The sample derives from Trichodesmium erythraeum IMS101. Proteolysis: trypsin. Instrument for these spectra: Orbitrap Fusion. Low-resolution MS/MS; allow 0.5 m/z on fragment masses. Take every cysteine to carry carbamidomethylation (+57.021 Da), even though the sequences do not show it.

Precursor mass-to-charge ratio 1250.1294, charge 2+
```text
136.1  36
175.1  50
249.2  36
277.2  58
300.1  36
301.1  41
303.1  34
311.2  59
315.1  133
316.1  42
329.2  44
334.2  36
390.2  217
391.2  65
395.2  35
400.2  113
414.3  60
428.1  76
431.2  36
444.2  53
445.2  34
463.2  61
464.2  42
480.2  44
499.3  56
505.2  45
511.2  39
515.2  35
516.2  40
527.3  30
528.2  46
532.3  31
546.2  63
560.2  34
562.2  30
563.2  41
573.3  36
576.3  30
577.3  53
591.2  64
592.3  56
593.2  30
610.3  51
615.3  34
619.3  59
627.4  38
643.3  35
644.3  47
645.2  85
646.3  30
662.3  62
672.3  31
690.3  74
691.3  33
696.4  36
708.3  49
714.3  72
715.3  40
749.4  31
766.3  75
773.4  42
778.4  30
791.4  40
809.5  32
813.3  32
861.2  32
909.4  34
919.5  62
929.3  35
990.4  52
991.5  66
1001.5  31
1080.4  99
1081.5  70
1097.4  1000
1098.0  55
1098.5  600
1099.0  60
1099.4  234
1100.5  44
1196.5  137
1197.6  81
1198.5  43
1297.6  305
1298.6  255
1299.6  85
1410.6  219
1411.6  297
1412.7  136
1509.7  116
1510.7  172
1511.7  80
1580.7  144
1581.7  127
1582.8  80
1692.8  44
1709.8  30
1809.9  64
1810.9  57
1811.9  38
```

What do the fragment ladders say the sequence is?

The precursor is at m/z 1250.1294, its charge is 2+, and its neutral mass is 2498.244 Da.

y series, reading in from the C-terminus, initial value water plus a proton (19.018):
y1 175.1: +156.1 = R
y2 303.1: +128.0 = K/Q
y3 390.2: +87.1 = S
y4 505.2: +115.0 = D
y5 619.3: +114.1 = N
y6 766.3: +147.0 = F
y7 929.3: +163.0 = Y
y9 1097.4: +168.1 = a gap, perhaps A + P
y10 1196.5: +99.1 = V
y11 1297.6: +101.1 = T
y12 1410.6: +113.0 = L/I
y13 1509.7: +99.1 = V
y14 1580.7: +71.0 = A
y16 1809.9: +229.2 = a gap, perhaps D + N, or K/Q + T
Between the last y ion and the whole peptide (MH+): 689.4 = a gap, not read here

b ladder, starting at 1.007 for a proton, read from the N-terminus:
b2 277.2: +276.2 = a gap, perhaps E + F, or E + M(+15.99), or L/I + Y
b3 334.2: +57.0 = G
b4 463.2: +129.0 = E
b5 591.2: +128.0 = K/Q
b6 690.3: +99.1 = V
b7 791.4: +101.1 = T
b8 919.5: +128.1 = K/Q
b9 990.4: +70.9 = A

Reading, N- to C-terminus: <276.2>GE(K/Q)VT(K/Q)AVLTV<168.1>YFNDS(K/Q)R (unresolved stretches are given as masses). I and L are not distinguished.

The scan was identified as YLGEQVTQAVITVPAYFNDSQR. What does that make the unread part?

276.2 Da is YL, whose residues add up to 276.147.
168.1 Da is PA, whose residues add up to 168.090.
Its calculated mass is 2498.244 Da, and the precursor gives 2498.244.

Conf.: near certain
Ion assignments:
175.1  y1
249.2  a2
277.2  b2
303.1  y2
334.2  b3
390.2  y3
391.2  y3 iso1
463.2  b4
505.2  y4
563.2  a5
573.3  b5-18
591.2  b5
619.3  y5
662.3  a6
672.3  b6-18
690.3  b6
691.3  b6 iso1
766.3  y6
773.4  b7-18
791.4  b7
919.5  b8
929.3  y7
990.4  b9
1080.4  y9-17
1081.5  y9-17 iso1
1097.4  y9
1196.5  y10
1197.6  y10 iso1
1297.6  y11
1298.6  y11 iso1
1410.6  y12
1509.7  y13
1580.7  y14
1581.7  y14 iso1
1809.9  y16
1810.9  y16 iso1